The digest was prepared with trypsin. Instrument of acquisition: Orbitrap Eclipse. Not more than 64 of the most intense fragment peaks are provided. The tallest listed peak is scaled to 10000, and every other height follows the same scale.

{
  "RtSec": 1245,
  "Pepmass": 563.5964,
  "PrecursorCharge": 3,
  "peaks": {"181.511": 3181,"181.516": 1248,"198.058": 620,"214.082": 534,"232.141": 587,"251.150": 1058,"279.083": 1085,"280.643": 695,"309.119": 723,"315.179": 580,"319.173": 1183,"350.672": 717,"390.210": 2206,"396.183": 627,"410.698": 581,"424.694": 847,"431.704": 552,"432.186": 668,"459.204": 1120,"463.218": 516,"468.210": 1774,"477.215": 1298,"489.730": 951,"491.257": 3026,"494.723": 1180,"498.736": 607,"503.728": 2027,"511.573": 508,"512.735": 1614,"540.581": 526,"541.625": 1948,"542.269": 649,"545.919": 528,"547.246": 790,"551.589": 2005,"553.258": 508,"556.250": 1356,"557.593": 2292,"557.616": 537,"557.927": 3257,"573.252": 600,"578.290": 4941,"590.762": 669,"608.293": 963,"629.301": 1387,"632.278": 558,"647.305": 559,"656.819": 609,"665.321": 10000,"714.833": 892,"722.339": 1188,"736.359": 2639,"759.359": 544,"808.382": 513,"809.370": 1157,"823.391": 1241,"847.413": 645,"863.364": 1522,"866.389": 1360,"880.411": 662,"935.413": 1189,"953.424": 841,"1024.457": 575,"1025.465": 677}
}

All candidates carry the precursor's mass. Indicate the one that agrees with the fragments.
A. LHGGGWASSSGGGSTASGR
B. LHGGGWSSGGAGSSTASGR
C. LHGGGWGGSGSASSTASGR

C, namely LHGGGWGGSGSASSTASGR.

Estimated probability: 99%
Labelled peaks: [(232.14, "y2"), (251.15, "b2"), (280.64, "y6-H2O++"), (319.17, "y3"), (390.21, "y4"), (396.18, "b9-H2O++"), (424.69, "b10-H2O++"), (431.70, "y10-H2O++"), (468.21, "b11-H2O++"), (477.22, "b11++"), (491.26, "y5"), (503.73, "b12-H2O++"), (512.74, "b12++"), (547.25, "b13-H2O++"), (556.25, "b13++"), (557.59, "p-H2O+++"), (557.93, "p-H2O+++ isotope"), (578.29, "y6"), (590.76, "b14-H2O++"), (608.29, "b6"), (647.31, "b7-H2O"), (665.32, "b7"), (722.34, "b8"), (736.36, "y8"), (809.37, "b9"), (823.39, "y9"), (866.39, "b10"), (880.41, "y10"), (935.41, "b11-H2O"), (953.42, "b11"), (1024.46, "b12"), (1025.47, "b12 isotope")]